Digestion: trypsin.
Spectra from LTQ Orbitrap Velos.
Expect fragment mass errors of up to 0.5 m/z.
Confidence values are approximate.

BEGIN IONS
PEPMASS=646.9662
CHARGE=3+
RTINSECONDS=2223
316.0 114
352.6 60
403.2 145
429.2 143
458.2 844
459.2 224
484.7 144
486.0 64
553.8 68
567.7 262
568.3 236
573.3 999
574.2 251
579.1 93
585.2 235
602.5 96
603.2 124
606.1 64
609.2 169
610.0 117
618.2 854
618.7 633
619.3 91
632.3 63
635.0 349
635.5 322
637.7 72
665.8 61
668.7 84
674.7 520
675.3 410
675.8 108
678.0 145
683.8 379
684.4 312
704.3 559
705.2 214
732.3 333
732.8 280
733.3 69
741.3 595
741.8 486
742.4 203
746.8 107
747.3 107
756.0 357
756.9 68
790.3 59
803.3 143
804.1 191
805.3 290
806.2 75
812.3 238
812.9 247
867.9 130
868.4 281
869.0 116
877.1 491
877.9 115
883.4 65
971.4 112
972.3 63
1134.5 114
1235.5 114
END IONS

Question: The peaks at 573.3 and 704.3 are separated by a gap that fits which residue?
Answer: Subtraction gives 131.0, which matches the residue mass of methionine (M) (131.0).

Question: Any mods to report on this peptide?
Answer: Nope.

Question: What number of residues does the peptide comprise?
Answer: Residues: 16.

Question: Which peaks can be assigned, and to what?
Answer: 458.2 [y4]; 573.3 [y5 +D]; 704.3 [y6 +M]; 352.6 [y6²⁺]; 805.3 [y7 +T]; 403.2 [y7²⁺]; 484.7 [y8²⁺ +Y]; 678.0 [y11²⁺ +PWC]; 756.0 [y12²⁺ +R]; 812.3 [y13²⁺ +I]; 877.1 [y14²⁺ +E]; 316.0 [b3 +DAE]; 429.2 [b4 +I]; 868.4 [b7 +RPW]; 971.4 [b8 +C]; 486.0 [b8²⁺]; 1134.5 [b9 +Y]; 567.7 [b9²⁺]; 1235.5 [b10 +T]; 618.2 [b10²⁺]; 683.8 [b11²⁺ +M]; 741.3 [b12²⁺ +D]; 790.3 [b13²⁺ +P]; 746.8 [y12-H2O²⁺]; 803.3 [y13-H2O²⁺]; 867.9 [y14-H2O²⁺]; 674.7 [b11-H2O²⁺]; 732.3 [b12-H2O²⁺]; 585.2 [b5 or y14³⁺]; 459.2 [y4 isotope]; 574.2 [y5 isotope]; 705.2 [y6 isotope]; 806.2 [y7 isotope]; 972.3 [b8 isotope]

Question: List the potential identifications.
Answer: DAEIRPWCYTMDPSVR - 0.99

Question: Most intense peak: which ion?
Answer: The annotation at m/z 573.3 is y5, which stands for the last 5 residues (DPSVR), charge 1+.